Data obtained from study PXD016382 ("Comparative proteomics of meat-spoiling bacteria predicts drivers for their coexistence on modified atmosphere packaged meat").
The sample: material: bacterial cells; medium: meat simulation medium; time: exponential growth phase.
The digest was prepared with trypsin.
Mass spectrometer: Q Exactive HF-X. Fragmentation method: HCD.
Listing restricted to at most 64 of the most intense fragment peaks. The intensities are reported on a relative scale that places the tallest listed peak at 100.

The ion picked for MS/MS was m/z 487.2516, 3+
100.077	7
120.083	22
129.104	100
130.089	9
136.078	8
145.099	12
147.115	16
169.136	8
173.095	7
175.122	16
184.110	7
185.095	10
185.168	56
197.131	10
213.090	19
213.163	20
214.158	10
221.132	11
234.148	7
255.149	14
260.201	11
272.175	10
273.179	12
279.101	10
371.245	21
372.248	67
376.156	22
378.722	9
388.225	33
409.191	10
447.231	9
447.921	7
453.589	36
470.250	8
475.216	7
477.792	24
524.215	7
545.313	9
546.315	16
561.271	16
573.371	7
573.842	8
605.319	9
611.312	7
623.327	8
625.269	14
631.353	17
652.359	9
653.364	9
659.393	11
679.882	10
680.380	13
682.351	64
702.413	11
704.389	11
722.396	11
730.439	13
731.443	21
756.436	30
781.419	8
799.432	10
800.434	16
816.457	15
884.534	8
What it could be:
1) GVDHITVITDSM(ox)R (prob. 99%)
Modifications: oxidation on M12
Elemental formula: C60H102N18O22S
Monoisotopic mass: 1458.7137 Da
Explained intensity: 19%
Bond coverage: 6 of 12
Protein match: N-acetylglucosamine-6-phosphate deacetylase (nagA, A0A1D2LZL7)
Peaks accounted for:
100.077	7 [unassigned]
120.083	22 [unassigned]
129.104	100 [a2]
130.089	9 [unassigned]
136.078	8 [unassigned]
145.099	12 [unassigned]
147.115	16 [unassigned]
169.136	8 [unassigned]
173.095	7 [unassigned]
175.122	16 [y1]
184.110	7 [unassigned]
185.095	10 [unassigned]
185.168	56 [unassigned]
197.131	10 [unassigned]
213.090	19 [unassigned]
213.163	20 [unassigned]
214.158	10 [unassigned]
221.132	11 [unassigned]
234.148	7 [unassigned]
255.149	14 [unassigned]
260.201	11 [unassigned]
272.175	10 [unassigned]
273.179	12 [unassigned]
279.101	10 [unassigned]
371.245	21 [unassigned]
372.248	67 [unassigned]
376.156	22 [unassigned]
378.722	9 [unassigned]
388.225	33 [unassigned]
409.191	10 [b4]
447.231	9 [unassigned]
447.921	7 [unassigned]
453.589	36 [unassigned]
470.250	8 [unassigned]
475.216	7 [unassigned]
477.792	24 [unassigned]
524.215	7 [y4]
545.313	9 [unassigned]
546.315	16 [unassigned]
561.271	16 [y5-CH4SO]
573.371	7 [unassigned]
573.842	8 [unassigned]
605.319	9 [b6-H2O]
611.312	7 [unassigned]
623.327	8 [b6]
625.269	14 [y5]
631.353	17 [unassigned]
652.359	9 [unassigned]
653.364	9 [unassigned]
659.393	11 [unassigned]
679.882	10 [unassigned]
680.380	13 [unassigned]
682.351	64 [unassigned]
702.413	11 [unassigned]
704.389	11 [b7-H2O]
722.396	11 [b7]
730.439	13 [unassigned]
731.443	21 [unassigned]
756.436	30 [unassigned]
781.419	8 [unassigned]
799.432	10 [unassigned]
800.434	16 [unassigned]
816.457	15 [unassigned]
884.534	8 [unassigned]